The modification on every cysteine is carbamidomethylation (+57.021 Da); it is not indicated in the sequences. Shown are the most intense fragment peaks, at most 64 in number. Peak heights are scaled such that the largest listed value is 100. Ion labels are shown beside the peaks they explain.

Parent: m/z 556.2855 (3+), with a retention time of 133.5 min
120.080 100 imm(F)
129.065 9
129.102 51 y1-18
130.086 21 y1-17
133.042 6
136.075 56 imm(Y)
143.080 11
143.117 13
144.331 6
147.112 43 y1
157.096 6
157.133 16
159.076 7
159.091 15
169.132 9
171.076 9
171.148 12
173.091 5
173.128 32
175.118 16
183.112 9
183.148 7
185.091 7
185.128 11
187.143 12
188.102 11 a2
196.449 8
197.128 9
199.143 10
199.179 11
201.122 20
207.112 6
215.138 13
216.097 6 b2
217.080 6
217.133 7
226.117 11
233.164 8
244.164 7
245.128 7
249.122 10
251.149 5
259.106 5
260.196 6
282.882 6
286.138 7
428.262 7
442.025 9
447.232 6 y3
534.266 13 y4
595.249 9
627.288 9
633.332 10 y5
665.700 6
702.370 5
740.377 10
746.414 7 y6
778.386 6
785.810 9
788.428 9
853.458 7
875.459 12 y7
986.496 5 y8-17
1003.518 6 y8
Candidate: NTFSTLQELVSHYK, 0.99
PTMs: none
Chemical formula: C75H115N19O24
Theoretical neutral mass: 1665.8362 Da
Error: -0.9 ppm
Cleavages seen: 8 of 13
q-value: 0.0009

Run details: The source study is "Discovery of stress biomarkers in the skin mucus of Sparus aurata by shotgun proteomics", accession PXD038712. Material from Sparus aurata was analysed. The peptides come from proteins digested with trypsin. These spectra were measured on Q Exactive.